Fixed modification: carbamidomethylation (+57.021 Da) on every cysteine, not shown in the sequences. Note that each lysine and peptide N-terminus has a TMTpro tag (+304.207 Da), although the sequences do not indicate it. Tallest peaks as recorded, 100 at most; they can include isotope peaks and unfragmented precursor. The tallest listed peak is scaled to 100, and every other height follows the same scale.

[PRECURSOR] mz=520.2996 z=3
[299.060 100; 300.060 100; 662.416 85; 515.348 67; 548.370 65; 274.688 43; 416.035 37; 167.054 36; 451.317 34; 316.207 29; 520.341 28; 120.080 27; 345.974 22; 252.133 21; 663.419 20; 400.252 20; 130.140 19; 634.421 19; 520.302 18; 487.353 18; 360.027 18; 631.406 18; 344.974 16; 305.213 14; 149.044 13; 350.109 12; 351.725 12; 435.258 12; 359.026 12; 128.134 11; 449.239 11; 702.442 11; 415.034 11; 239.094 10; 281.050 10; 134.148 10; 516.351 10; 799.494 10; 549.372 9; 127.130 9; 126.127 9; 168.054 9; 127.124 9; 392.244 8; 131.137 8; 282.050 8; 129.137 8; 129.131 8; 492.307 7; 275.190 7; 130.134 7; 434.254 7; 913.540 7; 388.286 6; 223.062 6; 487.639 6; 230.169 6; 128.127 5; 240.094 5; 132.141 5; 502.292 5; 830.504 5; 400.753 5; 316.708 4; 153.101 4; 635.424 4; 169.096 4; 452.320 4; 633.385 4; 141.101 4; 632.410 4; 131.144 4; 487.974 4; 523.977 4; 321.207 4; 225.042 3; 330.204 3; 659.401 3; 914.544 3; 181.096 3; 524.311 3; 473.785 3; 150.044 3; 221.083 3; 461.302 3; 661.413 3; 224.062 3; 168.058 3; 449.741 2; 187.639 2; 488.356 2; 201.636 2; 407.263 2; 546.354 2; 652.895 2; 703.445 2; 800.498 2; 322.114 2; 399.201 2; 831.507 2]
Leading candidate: PIFPAT[Phospho]PK
Confidence in the match: probable, 90%
Competing matches: none
Elemental formula: C59[13C]14H118N11[15N]4O19P
Measured neutral mass: 1557.877 Da
Stretches of unproven order: P1-I2, P4-A5
Fragment annotation: 451.317 y1, 548.370 y2, 274.688 y2++, 449.239 y5++, 515.348 b2, 662.416 b3, 830.504 b5, 631.406 y3-H3PO4, 316.207 y3-H3PO4++, 702.442 y4-H3PO4, 351.725 y4-H3PO4++, 799.494 y5-H3PO4, 400.252 y5-H3PO4++, 473.785 y6-H3PO4++, 913.540 b6-H3PO4, 487.353 a2, 634.421 a3, 487.639 prec-H3PO4+++, 141.101 int PA-CO, 169.096 int PA, 350.109 int PAT[Phospho], 120.080 imm F, 305.213 cleaved tag, 126.127 reporter ion, 127.124 reporter ion, 127.130 reporter ion, 128.127 reporter ion, 128.134 reporter ion, 129.131 reporter ion, 129.137 reporter ion, 130.134 reporter ion, 130.140 reporter ion, 131.137 reporter ion, 131.144 reporter ion, 132.141 reporter ion, 134.148 reporter ion, 275.190 y2++ iso1, 316.708 y3-H3PO4++ iso1, 400.753 y5-H3PO4++ iso1, 449.741 y5++ iso1, 452.320 y1 iso1, 487.974 prec-H3PO4+++ iso1, 488.356 a2 iso1, 516.351 b2 iso1, 549.372 y2 iso1, 632.410 y3-H3PO4 iso1, 635.424 a3 iso1, 663.419 b3 iso1, 703.445 y4-H3PO4 iso1, 800.498 y5-H3PO4 iso1, 831.507 b5 iso1, 914.544 b6-H3PO4 iso1

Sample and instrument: Sample details: fraction: 1. The peptides result from digestion with trypsin. Acquired with HCD fragmentation.